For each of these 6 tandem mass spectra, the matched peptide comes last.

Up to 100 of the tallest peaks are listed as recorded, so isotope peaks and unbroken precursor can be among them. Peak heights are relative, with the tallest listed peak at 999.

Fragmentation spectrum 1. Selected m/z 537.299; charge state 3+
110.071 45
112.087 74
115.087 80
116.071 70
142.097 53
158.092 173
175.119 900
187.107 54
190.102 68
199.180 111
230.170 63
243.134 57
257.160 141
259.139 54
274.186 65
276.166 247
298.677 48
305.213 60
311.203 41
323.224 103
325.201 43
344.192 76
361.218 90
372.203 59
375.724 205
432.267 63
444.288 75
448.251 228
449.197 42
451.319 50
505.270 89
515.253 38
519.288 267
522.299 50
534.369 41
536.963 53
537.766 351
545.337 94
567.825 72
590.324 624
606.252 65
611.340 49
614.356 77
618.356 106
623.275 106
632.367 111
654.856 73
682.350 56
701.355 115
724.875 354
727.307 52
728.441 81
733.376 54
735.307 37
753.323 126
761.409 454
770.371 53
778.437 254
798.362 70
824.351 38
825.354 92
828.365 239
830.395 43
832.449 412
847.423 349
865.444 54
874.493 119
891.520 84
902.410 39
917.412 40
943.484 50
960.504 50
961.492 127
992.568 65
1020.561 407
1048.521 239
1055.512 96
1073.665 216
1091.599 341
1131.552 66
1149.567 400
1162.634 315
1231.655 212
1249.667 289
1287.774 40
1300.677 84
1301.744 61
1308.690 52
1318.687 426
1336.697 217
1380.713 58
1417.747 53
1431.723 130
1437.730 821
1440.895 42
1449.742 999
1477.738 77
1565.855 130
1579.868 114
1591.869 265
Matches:
#1 (tmtpro)-RTSELEAASSVR	very strong, 99%
Calculated mass: 1608.8756 Da
Matched intensity: 50%
Bond coverage: 11 of 11
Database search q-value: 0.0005
Marked peaks: {"112.087": "immonium R-NH3", "158.092": "y(1)-NH3", "175.119": "y(1)", "187.107": "SV internal", "243.134": "EL internal", "257.160": "y(2)-NH3", "274.186": "y(2)", "305.213": "cleaved tag", "325.201": "b(3)++", "344.192": "y(3)-NH3", "361.218": "y(3)", "448.251": "y(4)", "519.288": "y(5)", "534.369": "a(2)", "545.337": "b(2)-NH3", "590.324": "y(6)", "632.367": "b(3)-NH3", "701.355": "y(7)-H2O", "761.409": "b(4)-NH3", "778.437": "b(4)", "832.449": "y(8)", "874.493": "b(5)-NH3", "891.520": "b(5)", "943.484": "y(9)-H2O", "961.492": "y(9)", "992.568": "a(6)", "1020.561": "b(6)", "1048.521": "y(10)", "1091.599": "b(7)", "1131.552": "y(11)-H2O", "1149.567": "y(11)", "1162.634": "b(8)", "1231.655": "b(9)-H2O", "1249.667": "b(9)", "1318.687": "b(10)-H2O", "1336.697": "b(10)", "1417.747": "b(11)-H2O"}

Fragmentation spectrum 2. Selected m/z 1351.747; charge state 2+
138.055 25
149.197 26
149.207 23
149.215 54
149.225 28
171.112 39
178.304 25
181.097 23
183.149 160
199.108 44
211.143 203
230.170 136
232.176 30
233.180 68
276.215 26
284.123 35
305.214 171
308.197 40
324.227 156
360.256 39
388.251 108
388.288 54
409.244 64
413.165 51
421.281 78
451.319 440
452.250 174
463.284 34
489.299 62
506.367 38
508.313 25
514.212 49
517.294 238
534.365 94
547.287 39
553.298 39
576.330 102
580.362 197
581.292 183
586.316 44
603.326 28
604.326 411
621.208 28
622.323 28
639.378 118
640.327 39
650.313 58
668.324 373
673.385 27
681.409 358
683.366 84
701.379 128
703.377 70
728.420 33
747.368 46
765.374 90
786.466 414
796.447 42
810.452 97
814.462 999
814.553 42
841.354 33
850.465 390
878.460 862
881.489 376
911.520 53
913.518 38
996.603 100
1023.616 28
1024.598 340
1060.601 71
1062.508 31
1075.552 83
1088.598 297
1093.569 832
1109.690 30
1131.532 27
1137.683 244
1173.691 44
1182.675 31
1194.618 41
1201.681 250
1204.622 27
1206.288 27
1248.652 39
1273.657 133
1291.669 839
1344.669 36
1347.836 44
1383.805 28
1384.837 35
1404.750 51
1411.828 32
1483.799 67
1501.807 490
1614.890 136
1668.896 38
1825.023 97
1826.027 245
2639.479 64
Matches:
#1 (tmtpro)-M(ox)ESPIPILPLPTPDAETEK(tmtpro)	very strong, 99%
Calculated mass: 2701.4745 Da
Matched intensity: 79%
Bond coverage: 16 of 18
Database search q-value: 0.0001
Marked peaks: {"171.112": "PT-CO internal", "181.097": "PT-H2O internal", "183.149": "PI-CO internal", "199.108": "PT internal", "211.143": "PI internal", "284.123": "PDA internal", "305.214": "cleaved tag", "308.197": "PIP internal", "324.227": "IPI internal", "409.244": "PLPT internal", "413.165": "PDAE internal", "421.281": "PIPI internal", "451.319": "y(1)", "452.250": "b(1)", "514.212": "PDAET internal", "517.294": "b(2)-CH4SO", "534.365": "PIPIL internal", "553.298": "a(2)", "580.362": "y(2)", "581.292": "b(2)", "604.326": "b(3)-CH4SO", "640.327": "a(3)", "650.313": "b(3)-H2O", "668.324": "b(3)", "681.409": "y(3)", "701.379": "b(4)-CH4SO", "747.368": "b(4)-H2O", "765.374": "b(4)", "810.452": "y(4)", "814.462": "b(5)-CH4SO", "850.465": "a(5)", "878.460": "b(5)", "881.489": "y(5)", "911.520": "b(6)-CH4SO", "1024.598": "b(7)-CH4SO", "1060.601": "a(7)", "1075.552": "y(7)-H2O", "1088.598": "b(7)", "1093.569": "y(7)", "1137.683": "b(8)-CH4SO", "1173.691": "a(8)", "1194.618": "y(8)", "1201.681": "b(8)", "1273.657": "y(9)-H2O", "1291.669": "y(9)", "1404.750": "y(10)", "1411.828": "b(10)", "1483.799": "y(11)-H2O", "1501.807": "y(11)", "1614.890": "y(12)", "1825.023": "y(14)"}

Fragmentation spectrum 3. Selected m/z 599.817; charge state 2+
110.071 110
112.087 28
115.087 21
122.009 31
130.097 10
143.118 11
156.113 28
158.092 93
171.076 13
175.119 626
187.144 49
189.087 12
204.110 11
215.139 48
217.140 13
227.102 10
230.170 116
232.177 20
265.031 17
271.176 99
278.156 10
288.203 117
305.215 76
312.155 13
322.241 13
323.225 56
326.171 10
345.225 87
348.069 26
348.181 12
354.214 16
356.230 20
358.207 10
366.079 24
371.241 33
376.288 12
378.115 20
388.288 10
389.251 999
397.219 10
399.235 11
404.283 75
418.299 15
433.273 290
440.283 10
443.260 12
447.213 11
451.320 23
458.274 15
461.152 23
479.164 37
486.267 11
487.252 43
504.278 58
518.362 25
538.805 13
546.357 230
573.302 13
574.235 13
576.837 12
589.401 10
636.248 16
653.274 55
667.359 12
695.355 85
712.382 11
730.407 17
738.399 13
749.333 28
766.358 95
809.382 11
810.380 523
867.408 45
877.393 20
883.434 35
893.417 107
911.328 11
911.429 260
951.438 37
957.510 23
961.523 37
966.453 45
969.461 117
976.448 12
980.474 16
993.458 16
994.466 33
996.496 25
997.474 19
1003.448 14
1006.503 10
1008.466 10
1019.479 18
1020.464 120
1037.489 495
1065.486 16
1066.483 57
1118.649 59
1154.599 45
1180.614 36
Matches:
#1 [+304.2071]-QLC[+45.9877]DTLR	strong, 90%
Marked peaks: {"112.087": "immonium R-NH3", "158.092": "y(1)-NH3", "175.119": "y(1)", "187.144": "TL-CO internal", "215.139": "TL internal", "265.031": "C[+45.9877]D internal", "271.176": "y(2)-NH3", "288.203": "y(2)", "305.215": "cleaved tag", "348.069": "C[+45.9877]DT-H2O internal", "366.079": "C[+45.9877]DT internal", "371.241": "y(3)-H2O", "378.115": "LC[+45.9877]D internal", "389.251": "y(3)", "433.273": "b(1)", "479.164": "LC[+45.9877]DT internal", "486.267": "y(4)-H2O", "487.252": "y(4)-NH3", "504.278": "y(4)", "518.362": "a(2)", "546.357": "b(2)", "636.248": "y(5)-NH3", "653.274": "y(5)", "667.359": "a(3)", "695.355": "b(3)", "749.333": "y(6)-NH3", "766.358": "y(6)", "810.380": "b(4)", "883.434": "a(5)", "893.417": "b(5)-H2O", "911.429": "b(5)", "1006.503": "b(6)-H2O"}

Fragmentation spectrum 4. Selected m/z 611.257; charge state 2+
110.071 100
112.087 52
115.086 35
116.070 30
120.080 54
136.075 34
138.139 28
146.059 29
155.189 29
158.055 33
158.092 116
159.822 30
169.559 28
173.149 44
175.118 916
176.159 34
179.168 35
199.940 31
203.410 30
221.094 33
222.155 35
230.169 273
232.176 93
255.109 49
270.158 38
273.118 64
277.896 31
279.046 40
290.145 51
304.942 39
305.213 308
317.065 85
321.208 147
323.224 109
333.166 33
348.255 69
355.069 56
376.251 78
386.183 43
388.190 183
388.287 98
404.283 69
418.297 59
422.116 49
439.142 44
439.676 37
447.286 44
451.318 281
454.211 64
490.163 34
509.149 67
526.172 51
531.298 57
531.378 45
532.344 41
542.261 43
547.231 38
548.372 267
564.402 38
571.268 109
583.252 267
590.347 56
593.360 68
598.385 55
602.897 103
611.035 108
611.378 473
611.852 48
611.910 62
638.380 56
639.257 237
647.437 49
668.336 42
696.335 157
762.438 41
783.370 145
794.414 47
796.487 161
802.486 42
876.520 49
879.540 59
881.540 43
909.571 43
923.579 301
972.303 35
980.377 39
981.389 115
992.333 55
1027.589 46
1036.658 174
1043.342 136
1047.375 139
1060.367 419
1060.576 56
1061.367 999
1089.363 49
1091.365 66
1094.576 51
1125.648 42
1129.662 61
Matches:
#1 [+304.2071]-C[+45.9877]ELSC[+45.9877]DR	strong, 90%
Marked peaks: {"112.087": "immonium R-NH3", "158.092": "y(1)-NH3", "175.118": "y(1)", "273.118": "y(2)-NH3", "290.145": "y(2)", "305.213": "cleaved tag", "422.116": "y(3)-NH3", "439.142": "y(3)", "454.211": "b(1)", "509.149": "y(4)-NH3", "526.172": "y(4)", "583.252": "b(2)", "639.257": "y(5)", "668.336": "a(3)", "696.335": "b(3)", "783.370": "b(4)"}

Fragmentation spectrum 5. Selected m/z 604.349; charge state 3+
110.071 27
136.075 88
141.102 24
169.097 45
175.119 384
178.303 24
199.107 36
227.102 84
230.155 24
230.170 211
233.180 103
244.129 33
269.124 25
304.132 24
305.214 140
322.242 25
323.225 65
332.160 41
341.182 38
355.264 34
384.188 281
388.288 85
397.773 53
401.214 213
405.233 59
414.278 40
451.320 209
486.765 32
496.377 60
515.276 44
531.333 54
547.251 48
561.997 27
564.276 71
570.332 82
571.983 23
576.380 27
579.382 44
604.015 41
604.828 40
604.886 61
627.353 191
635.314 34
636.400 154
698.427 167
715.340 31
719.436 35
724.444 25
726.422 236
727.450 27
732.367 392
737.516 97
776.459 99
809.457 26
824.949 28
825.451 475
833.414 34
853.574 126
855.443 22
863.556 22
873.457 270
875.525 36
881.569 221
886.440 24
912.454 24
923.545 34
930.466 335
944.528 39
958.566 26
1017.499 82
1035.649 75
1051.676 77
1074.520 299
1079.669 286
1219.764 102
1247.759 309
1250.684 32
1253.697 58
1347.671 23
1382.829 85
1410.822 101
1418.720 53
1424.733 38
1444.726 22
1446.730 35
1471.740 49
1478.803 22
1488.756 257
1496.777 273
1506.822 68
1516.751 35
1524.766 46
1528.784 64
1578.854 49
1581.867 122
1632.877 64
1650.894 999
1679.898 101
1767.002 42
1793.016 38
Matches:
#1 (tmtpro)-K(tmtpro)GSPTPAYPER	very strong, 99%
Calculated mass: 1810.0234 Da
Matched intensity: 39%
Bond coverage: 9 of 10
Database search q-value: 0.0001
Marked peaks: {"136.075": "immonium Y", "175.119": "y(1)", "305.214": "cleaved tag", "332.160": "PAY internal", "384.188": "y(3)-NH3", "397.773": "b(2)++", "401.214": "y(3)", "531.333": "b(5)-H2O++", "547.251": "y(4)-NH3", "564.276": "y(4)", "635.314": "y(5)", "715.340": "y(6)-NH3", "732.367": "y(6)", "737.516": "b(1)", "833.414": "y(7)", "853.574": "a(3)", "863.556": "b(3)-H2O", "881.569": "b(3)", "912.454": "y(8)-H2O", "930.466": "y(8)", "1017.499": "y(9)", "1051.676": "a(5)", "1074.520": "y(10)", "1079.669": "b(5)", "1219.764": "a(7)", "1247.759": "b(7)", "1382.829": "a(8)", "1410.822": "b(8)"}

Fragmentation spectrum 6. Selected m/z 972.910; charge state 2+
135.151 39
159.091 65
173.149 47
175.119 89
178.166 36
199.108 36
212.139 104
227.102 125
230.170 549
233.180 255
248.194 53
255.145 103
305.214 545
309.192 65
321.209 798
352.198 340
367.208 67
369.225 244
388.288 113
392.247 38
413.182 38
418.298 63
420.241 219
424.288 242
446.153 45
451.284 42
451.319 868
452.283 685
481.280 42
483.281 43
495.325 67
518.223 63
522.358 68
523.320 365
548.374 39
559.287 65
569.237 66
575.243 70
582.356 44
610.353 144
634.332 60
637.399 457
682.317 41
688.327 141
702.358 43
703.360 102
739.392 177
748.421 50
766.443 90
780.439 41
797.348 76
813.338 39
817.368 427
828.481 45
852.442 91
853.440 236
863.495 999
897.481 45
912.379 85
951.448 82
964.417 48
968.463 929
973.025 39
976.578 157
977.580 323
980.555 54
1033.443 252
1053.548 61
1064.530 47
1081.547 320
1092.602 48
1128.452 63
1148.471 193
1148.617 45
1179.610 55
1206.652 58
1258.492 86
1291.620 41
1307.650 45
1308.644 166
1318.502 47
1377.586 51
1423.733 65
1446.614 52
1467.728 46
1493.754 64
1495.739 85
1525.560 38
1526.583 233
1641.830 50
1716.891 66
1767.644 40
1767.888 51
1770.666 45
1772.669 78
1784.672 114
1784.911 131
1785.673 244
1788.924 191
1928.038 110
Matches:
#1 [+304.2071]-DC[+45.9877]LDDTDEIGC[+45.9877]PPR	strong, 90%
Marked peaks: {"135.151": "tag reporter", "175.119": "y(1)", "255.145": "y(2)-NH3", "305.214": "cleaved tag", "352.198": "y(3)-NH3", "369.225": "y(3)", "392.247": "a(1)", "420.241": "b(1)", "518.223": "y(4)", "569.237": "b(2)", "575.243": "y(5)", "682.317": "b(3)", "688.327": "y(6)", "797.348": "b(4)", "817.368": "y(7)", "912.379": "b(5)", "1033.443": "y(9)", "1128.452": "b(7)", "1148.471": "y(10)"}

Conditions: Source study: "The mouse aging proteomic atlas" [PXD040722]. The sample comes from Mus musculus. Cleaved with trypsin. Instrument used: Orbitrap Fusion Lumos.